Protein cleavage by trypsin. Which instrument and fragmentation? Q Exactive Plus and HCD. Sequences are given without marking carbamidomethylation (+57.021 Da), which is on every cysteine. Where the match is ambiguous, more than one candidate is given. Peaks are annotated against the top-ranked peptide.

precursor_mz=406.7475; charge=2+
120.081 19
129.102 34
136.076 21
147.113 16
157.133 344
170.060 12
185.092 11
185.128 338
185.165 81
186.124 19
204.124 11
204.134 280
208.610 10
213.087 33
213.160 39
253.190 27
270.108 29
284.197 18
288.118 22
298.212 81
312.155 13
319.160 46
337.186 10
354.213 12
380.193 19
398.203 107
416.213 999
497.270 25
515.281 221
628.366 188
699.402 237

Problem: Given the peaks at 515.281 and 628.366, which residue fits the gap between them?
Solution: Peak-to-peak difference 113.085; matches leucine or isoleucine (L/I), residue mass 113.084.

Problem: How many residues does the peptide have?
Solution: It has 8 residues.

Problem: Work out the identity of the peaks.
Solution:
* 129.102 = y1-H2O
* 147.113 = y1
* 157.133 = a2
* 185.092 = internal-PD-CO
* 185.128 = b2
* 185.165 = internal-IV-CO
* 186.124 = y2-H2O
* 204.134 = y2
* 208.610 = y4²⁺
* 213.087 = internal-PD
* 213.160 = internal-IV
* 270.108 = internal-PDG
* 284.197 = internal-AIV
* 298.212 = b3
* 312.155 = internal-VPD
* 319.160 = y3
* 398.203 = y4-H2O
* 416.213 = y4
* 497.270 = y5-H2O
* 515.281 = y5
* 628.366 = y6
* 699.402 = y7

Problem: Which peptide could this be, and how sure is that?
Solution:
1. IAIVPDGK, probability 99%

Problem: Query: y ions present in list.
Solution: y1, y2, y3, y4, y5, y6 and y7.